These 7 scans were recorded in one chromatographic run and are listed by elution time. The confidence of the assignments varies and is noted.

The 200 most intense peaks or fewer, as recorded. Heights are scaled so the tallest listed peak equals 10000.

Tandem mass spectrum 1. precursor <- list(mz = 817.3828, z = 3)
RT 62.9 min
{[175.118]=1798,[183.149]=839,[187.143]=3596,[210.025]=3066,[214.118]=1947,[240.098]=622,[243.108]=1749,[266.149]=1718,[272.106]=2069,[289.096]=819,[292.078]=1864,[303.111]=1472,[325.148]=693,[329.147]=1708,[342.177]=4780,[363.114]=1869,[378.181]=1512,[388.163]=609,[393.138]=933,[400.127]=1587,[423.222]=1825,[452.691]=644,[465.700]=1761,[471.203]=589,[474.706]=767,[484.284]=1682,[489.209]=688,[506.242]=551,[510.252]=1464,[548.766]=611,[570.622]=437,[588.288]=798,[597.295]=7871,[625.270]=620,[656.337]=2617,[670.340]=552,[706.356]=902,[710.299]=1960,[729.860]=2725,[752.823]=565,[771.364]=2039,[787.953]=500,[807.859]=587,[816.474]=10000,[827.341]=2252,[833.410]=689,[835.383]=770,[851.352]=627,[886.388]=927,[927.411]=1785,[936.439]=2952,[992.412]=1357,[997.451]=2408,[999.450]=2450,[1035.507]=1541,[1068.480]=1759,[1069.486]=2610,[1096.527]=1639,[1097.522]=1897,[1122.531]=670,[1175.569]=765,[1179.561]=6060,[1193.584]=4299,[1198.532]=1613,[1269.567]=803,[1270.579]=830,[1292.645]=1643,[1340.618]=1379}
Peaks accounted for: y4 = 484.284, y6 +GD = 656.337, y7 +N[Deamidated] = 771.364, y8 +D = 886.388, y10 +PI = 1096.527, y10^2+ = 548.766, y11 +P = 1193.584, y11^2+ = 597.295, y14^2+ +PPA = 729.860, b8 = 992.412, y11-H2O = 1175.569, y11-H2O^2+ = 588.288, a2 = 187.143, internal PPA = 266.149, internal C[Carbamidomethyl]QV = 388.163, internal PPID = 423.222, internal C[Carbamidomethyl]QVT = 489.209, y10 iso1 = 1097.522
Peptide candidates: {"TIEC[Carbamidomethyl]QVTC[Carbamidomethyl]PPAPPIDN[Deamidated]GDHTVK": "probable, 90%"}
Calculated mass: 2449.1254 Da; Bond coverage: 7 of 21; Protein match: Coagulation factor XIII B chain isoform X1 (LOC106560552, A0ABM3CBD8); Position in protein: 140-161

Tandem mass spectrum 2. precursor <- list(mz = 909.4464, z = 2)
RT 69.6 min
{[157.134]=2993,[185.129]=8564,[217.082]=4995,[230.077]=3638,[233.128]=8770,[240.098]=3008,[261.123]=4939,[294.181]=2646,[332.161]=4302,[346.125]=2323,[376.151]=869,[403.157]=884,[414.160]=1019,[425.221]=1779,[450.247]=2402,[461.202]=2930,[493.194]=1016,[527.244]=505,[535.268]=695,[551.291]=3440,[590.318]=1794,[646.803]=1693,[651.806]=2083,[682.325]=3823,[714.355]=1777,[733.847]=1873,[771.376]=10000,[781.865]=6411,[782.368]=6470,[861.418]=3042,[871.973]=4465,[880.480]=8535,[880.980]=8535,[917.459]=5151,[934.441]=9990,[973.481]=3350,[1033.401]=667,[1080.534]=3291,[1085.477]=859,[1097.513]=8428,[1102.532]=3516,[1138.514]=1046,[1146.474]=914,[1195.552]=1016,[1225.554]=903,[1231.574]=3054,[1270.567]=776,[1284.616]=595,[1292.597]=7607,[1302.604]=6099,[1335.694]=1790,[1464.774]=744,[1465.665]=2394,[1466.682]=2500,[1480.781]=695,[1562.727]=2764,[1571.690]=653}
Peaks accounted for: y2 +FK = 294.181, y3 +M = 425.221, y5 +EQ = 682.325, y7 +YK = 973.481, y8 +E = 1102.532, y9 +E = 1231.574, y10 +A = 1302.604, y10^2+ = 651.806, y11 +Y = 1465.665, y12 +P = 1562.727, y12^2+ = 781.865, b2 +LA = 185.129, y4-H2O = 535.268, a2 = 157.134, internal APY = 332.161, internal PYAE = 461.202, internal YAEE = 493.194, y12^2+ iso1 = 782.368
Peptide candidates: {"LAAPYAEEYKEQMFK": "confident, 99%"}
Calculated mass: 1816.8706 Da; Bond coverage: 10 of 14

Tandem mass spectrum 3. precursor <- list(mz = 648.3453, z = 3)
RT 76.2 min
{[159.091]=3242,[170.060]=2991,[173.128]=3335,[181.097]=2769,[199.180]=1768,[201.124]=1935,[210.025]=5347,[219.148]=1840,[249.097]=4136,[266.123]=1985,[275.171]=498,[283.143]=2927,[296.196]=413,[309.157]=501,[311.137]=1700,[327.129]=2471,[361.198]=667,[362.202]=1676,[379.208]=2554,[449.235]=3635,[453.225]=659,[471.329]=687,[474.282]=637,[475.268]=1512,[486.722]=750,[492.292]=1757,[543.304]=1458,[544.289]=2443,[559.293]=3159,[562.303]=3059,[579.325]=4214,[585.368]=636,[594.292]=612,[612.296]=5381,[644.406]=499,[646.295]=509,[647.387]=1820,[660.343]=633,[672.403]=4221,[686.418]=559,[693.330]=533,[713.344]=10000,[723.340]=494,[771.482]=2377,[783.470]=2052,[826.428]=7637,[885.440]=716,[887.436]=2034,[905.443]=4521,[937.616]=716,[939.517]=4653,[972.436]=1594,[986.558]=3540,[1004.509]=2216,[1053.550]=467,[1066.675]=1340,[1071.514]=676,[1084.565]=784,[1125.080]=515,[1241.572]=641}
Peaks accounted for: y2 +QK = 275.171, y3 +S = 362.202, y4 +S = 449.235, y5 +Y = 612.296, y6 +T = 713.344, y7 +L = 826.428, y8 +L = 939.517, b2 +QH = 266.123, b3 +L = 379.208, b4 +L = 492.292, b5 +S = 579.325, b9 = 905.443, b9^2+ = 453.225, b10 +V = 1004.509, y5-H2O = 594.292, b2-NH3 = 249.097, b3-H2O = 361.198, b4-H2O = 474.282, b4-NH3 = 475.268, b5-NH3 = 562.303, b9-H2O = 887.436, internal LS-CO = 173.128, internal LS = 201.124, internal PGN[Deamidated]G = 327.129
Peptide candidates: {"QHLLSPGN[Deamidated]GVLLTYSSQK": "probable, 90%"}
Calculated mass: 1942.0160 Da; Bond coverage: 12 of 17; Protein match: A disintegrin and metalloproteinase with thrombospondin motifs 13 (adamts13, A0A1S3NJZ7); Position in protein: 1418-1435

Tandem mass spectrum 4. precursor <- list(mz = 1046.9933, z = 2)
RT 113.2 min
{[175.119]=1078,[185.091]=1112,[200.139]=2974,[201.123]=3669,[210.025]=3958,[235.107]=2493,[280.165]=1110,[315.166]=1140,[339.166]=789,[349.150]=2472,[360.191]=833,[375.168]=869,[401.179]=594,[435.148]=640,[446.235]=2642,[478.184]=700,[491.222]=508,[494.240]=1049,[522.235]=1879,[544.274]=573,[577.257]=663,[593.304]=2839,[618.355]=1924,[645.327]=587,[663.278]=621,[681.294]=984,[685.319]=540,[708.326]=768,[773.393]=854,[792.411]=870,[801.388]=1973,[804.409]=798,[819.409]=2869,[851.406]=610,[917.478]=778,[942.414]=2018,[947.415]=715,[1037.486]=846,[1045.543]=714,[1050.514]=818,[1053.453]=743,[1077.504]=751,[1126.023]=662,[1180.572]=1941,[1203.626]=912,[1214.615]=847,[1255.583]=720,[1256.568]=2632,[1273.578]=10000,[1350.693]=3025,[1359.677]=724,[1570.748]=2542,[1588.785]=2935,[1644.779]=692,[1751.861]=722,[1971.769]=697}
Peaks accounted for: y4 = 446.235, y5 +F = 593.304, y6 +D = 708.326, y8 +SF = 942.414, y11 +PFS = 1273.578, y14 +PSI = 1570.748, b3 +KMD = 375.168, b4 +F = 522.235, b7 +PSI = 819.409, y3-NH3 = 315.166, y11-H2O = 1255.583, y11-NH3 = 1256.568, y12-NH3^2+ = 685.319, b7-H2O = 801.388, a4 = 494.240, p-H2O^2+ = 1037.486, internal PS = 185.091, internal SI = 201.123, internal FS = 235.107
Peptide candidates: {"KMDFPSIPFSSFDFNQGK selected as M+1": "probable, 90%"}
Calculated mass: 2090.9772 Da; Bond coverage: 7 of 17; Protein match: Alpha-amylase (LOC100136478, A0ABM3EGJ1); Position in protein: 139-156

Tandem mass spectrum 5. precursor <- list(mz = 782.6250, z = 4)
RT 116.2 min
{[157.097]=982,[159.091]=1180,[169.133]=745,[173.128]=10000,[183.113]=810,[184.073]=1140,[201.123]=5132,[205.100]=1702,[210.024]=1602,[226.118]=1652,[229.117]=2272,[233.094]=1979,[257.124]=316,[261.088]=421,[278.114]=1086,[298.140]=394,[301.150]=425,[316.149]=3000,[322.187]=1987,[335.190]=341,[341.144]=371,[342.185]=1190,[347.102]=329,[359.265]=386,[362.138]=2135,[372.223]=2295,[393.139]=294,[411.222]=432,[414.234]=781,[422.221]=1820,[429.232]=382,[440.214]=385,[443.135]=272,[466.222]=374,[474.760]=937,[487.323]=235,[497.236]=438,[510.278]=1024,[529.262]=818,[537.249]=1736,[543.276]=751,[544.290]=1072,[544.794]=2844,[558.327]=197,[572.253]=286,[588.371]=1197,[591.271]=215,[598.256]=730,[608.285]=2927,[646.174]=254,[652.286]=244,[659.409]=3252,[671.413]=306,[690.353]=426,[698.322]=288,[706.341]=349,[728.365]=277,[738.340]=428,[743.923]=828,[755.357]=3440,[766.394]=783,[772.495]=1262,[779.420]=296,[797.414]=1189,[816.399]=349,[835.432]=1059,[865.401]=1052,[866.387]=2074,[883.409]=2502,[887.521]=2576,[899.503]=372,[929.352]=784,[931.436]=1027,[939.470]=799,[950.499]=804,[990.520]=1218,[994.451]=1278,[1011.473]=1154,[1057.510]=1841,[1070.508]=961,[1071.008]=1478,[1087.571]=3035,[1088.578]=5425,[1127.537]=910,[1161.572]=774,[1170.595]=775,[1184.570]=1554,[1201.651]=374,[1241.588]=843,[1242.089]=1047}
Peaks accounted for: y3 +LVK = 359.265, y4 +Q = 487.323, y5 +T = 588.371, y6 +A = 659.409, y7 +I = 772.495, y8 +D = 887.521, b3 +GEC[Carbamidomethyl] = 347.102, b4-H2O = 443.135, b6-NH3 = 646.174
Peptide candidates: {"GEC[Carbamidomethyl]NSDSVLFFKGEEVYNYDIATQLVK selected as M+2": "likely, 75%", "GEC[Carbamidomethyl]N[Deamidated]SDSVLFFKGEEVYNYDIATQLVK selected as M+1": "unlikely, 10%", "GEC[Carbamidomethyl]NSDSVLFFKGEEVYN[Deamidated]YDIATQLVK selected as M+1": "unlikely, 5%"}
Either deamidation, or the instrument picked a heavier isotope.
Protein match: Hemopexin (hpxb, A0A1S3MVQ2); Position in protein: 161-187

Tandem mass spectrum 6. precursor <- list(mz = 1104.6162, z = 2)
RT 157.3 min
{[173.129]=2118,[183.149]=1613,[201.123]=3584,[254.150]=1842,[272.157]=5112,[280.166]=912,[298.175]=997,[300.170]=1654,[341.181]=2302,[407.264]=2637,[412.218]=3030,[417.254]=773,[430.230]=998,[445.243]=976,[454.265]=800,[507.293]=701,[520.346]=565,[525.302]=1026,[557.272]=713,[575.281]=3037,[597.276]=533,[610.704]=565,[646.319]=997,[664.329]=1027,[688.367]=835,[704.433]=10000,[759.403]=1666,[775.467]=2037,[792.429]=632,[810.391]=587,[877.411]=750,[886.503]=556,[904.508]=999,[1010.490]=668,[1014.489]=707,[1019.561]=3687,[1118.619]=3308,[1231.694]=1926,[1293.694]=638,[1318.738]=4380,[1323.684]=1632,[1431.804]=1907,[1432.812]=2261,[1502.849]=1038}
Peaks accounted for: y3 +FLK = 407.264, y4 +L = 520.346, y6 +PS = 704.433, y7 +A = 775.467, y8 +E = 904.508, y10 +VD = 1118.619, y11 +L = 1231.694, y12 +S = 1318.738, y13 +L = 1431.804, y14 +A = 1502.849, b2 +SL = 201.123, b3 +A = 272.157, y8-H2O = 886.503, b3-H2O = 254.150, b5-H2O = 454.265, b6-H2O = 525.302, b7-H2O = 688.367, b8-H2O = 759.403, a2 = 173.129, internal PSL-H2O = 280.166, internal PSL = 298.175, internal PSLF = 445.243, y13 iso1 = 1432.812
Peptide candidates: {"SLAISAYALSLVDEAPSLFLK": "confident, 99%"}
Calculated mass: 2207.2089 Da; Bond coverage: 12 of 20; Protein match: Venom factor isoform X1 (LOC106592053, A0ABM3DZ83); Position in protein: 1293-1313

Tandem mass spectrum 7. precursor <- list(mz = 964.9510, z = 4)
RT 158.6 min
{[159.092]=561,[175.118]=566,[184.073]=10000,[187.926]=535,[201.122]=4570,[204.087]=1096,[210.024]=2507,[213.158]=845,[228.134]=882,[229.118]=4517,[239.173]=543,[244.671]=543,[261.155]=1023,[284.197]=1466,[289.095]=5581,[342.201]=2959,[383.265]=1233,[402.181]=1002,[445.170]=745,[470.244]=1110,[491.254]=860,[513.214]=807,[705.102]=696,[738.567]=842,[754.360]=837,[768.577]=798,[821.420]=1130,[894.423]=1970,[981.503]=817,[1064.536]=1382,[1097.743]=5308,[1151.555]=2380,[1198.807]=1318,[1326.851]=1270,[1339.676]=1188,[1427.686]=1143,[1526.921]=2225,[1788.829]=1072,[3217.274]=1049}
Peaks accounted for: y2 +NK = 261.155, y10 = 1064.536, y11 +S = 1151.555, y13 +FE = 1427.686, b2 +DI = 229.118, b3 +I = 342.201, a2 = 201.122, internal ILG = 284.197, immonium W = 159.092
Peptide candidates: {"DIILGDDGSYSYVLSGN[Deamidated]TWLEEFESGGEQATFLNK selected as M+1": "unlikely, 35%", "DIILGDDGSYSYVLSGNTWLEEFESGGEQATFLNK selected as M+2": "unlikely, 25%"}
Either deamidation, or the instrument picked a heavier isotope.

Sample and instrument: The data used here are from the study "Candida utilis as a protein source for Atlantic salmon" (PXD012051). The sample was sourced from Salmo salar. Sample conditions: material: blood plasma. The digesting enzyme was trypsin. Run on Q Exactive.